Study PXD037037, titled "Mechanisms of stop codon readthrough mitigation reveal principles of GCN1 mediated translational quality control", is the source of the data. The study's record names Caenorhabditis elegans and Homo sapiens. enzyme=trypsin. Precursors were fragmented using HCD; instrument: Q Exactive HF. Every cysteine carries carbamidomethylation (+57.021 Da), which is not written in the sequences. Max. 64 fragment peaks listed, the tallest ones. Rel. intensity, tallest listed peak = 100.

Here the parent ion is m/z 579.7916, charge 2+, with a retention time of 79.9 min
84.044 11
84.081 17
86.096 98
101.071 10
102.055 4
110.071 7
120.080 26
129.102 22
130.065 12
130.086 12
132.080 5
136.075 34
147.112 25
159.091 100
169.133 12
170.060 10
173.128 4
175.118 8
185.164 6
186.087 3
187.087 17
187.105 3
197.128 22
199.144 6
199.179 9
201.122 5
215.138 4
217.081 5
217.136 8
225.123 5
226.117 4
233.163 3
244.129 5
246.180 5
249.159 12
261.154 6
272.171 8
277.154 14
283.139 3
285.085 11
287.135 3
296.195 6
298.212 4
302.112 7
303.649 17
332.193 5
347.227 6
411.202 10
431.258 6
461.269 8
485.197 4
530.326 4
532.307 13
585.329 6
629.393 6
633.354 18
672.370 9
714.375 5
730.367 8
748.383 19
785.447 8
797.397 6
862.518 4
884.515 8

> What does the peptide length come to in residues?
10 residues.

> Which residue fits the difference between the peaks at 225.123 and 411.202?
The gap amounts to 186.079; the matching residue is tryptophan (W) at residue mass 186.079.

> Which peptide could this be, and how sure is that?
[-17.0265]-QLWDTANTVK, probability 99%

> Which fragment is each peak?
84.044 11 a1
84.081 17 K-NH3 immonium
86.096 98 L/I immonium
101.071 10 Q immonium
102.055 4 ?
110.071 7 ?
120.080 26 ?
129.102 22 y1-H2O
130.065 12 ?
130.086 12 y1-NH3
132.080 5 ?
136.075 34 ?
147.112 25 y1
159.091 100 W immonium
169.133 12 ?
170.060 10 ?
173.128 4 int TV-CO
175.118 8 ?
185.164 6 ?
186.087 3 int AN
187.087 17 ?
187.105 3 ?
197.128 22 a2
199.144 6 ?
199.179 9 ?
201.122 5 int TV
215.138 4 ?
217.081 5 int DT
217.136 8 ?
225.123 5 b2
226.117 4 ?
233.163 3 ?
244.129 5 ?
246.180 5 y2
249.159 12 ?
261.154 6 ?
272.171 8 ?
277.154 14 ?
283.139 3 ?
285.085 11 ?
287.135 3 int TAN
296.195 6 ?
298.212 4 ?
302.112 7 int WD
303.649 17 ?
332.193 5 ?
347.227 6 y3
411.202 10 b3
431.258 6 ?
461.269 8 y4
485.197 4 ?
530.326 4 ?
532.307 13 y5
585.329 6 ?
629.393 6 ?
633.354 18 y6
672.370 9 ?
714.375 5 ?
730.367 8 y7-H2O
748.383 19 y7
785.447 8 ?
797.397 6 ?
862.518 4 ?
884.515 8 ?

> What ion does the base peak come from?
Peak at m/z 159.091, assigned W immonium: the immonium ion of tryptophan.

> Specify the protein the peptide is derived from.
Glycogen [starch] synthase, muscle (GYS1, P13807, Homo sapiens), residues 388 to 397.

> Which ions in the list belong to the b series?
b2 and b3.